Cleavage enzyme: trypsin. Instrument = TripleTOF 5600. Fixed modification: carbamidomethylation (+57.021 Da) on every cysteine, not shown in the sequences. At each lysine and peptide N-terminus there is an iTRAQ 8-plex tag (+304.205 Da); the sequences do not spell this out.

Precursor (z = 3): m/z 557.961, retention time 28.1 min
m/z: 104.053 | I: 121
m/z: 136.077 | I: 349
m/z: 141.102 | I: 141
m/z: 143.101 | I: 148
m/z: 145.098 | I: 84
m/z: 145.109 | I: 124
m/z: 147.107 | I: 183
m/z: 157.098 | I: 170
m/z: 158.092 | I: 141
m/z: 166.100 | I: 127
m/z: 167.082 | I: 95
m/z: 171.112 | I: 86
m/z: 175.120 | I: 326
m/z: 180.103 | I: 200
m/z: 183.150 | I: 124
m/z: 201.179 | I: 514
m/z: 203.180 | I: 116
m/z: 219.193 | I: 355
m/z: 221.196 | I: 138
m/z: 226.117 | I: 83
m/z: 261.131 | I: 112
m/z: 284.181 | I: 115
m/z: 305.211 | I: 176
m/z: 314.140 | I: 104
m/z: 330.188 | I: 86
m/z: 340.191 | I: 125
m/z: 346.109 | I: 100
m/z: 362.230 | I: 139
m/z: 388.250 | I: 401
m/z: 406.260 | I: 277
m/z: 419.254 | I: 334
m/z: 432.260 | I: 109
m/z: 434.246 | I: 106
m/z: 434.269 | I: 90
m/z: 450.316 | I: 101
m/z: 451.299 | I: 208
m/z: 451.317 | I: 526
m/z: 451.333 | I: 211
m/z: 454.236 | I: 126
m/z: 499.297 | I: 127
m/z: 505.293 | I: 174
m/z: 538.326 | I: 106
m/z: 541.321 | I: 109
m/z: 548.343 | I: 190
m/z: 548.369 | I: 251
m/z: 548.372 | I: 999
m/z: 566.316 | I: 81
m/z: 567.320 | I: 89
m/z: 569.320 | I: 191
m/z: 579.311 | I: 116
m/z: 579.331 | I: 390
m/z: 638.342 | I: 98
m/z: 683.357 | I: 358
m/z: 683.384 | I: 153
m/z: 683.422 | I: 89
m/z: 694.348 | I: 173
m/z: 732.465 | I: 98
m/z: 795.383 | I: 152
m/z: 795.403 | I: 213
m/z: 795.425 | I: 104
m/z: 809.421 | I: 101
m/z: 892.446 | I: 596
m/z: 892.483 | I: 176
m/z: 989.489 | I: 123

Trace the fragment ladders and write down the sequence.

The precursor sits at m/z 557.961 with charge 3+, so the neutral mass is 1670.861 Da.

y series, C-terminal end first, starting from the mass of water plus a proton (19.018):
y1 175.120: +156.102 = R
y ion 432.260: +257.140 = a gap (could be R + T, in either order)
y ion 579.331: +147.071 = F
y ion 694.348: +115.017 = D
y ion 795.403: +101.055 = T
y ion 892.446: +97.043 = P
y ion 989.489: +97.043 = P
How far from the last y ion to MH+? 682.38 = an open gap

b fragments, read from the N-terminus, starting with one proton (1.007):
b1 406.260: +405.253 = T with the terminal +304.21
b2 569.320: +163.060 = Y
b3 683.357: +114.037 = N

Together the steps give TYNPPTDF<257.140>R, with each open stretch written as its mass.

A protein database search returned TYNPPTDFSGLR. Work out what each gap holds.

SGL weighs 257.138, for the gap of 257.140.
The whole peptide comes to 1670.857 Da, against 1670.861 measured.

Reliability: near certain, 99%
Peaks accounted for: 892.446 [y8]; 579.331 [y5]; 683.357 [b3]; 136.077 [immonium Y]; 175.120 [y1]; 406.260 [b1]; 795.403 [y7]; 569.320 [b2]; 305.211 [tag ion]; 694.348 [y6]; 158.092 [y1-NH3]; 989.489 [y9]; 432.260 [y4]; 541.321 [a2]